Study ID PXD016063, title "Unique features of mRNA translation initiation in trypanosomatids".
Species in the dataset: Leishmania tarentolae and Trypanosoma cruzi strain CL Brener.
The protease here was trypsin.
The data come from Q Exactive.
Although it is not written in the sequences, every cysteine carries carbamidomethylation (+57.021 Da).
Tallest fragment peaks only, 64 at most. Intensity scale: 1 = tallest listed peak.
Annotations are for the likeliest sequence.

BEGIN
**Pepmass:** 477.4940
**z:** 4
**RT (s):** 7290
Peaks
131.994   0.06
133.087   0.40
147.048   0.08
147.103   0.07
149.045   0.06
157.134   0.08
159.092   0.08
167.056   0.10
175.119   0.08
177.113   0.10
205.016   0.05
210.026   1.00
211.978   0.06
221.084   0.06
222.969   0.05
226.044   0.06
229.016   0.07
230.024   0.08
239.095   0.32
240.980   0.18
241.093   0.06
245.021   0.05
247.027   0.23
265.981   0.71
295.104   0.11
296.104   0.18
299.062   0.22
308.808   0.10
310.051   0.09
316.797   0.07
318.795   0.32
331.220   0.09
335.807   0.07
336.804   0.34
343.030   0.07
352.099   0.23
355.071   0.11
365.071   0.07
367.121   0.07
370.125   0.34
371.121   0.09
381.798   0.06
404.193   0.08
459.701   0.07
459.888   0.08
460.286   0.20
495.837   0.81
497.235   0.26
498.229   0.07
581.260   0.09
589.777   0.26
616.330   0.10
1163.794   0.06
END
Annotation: 175.119 y1 | 331.220 y2 | 404.193 y6^2 | 497.235 y7^2 | 589.777 y9^2 | 616.330 b6 | 581.260 y9-17^2 | 157.134 a2 | 159.092 W immonium
Assignment: ALKTDSLGQWTEMDRR (90%)
Modified residues: none | Chemical formula: C80H131N25O27S | Theoretical neutral mass: 1905.9367 Da | Bonds covered: 6 of 15 | Protein: Translation initiation factor, putative (Tc00.1047053511303.60, Q4DSL1) | Neutral mass: 1905.947 Da | Order not shown by the fragments: A1-S6, G8-Q9, T11-D14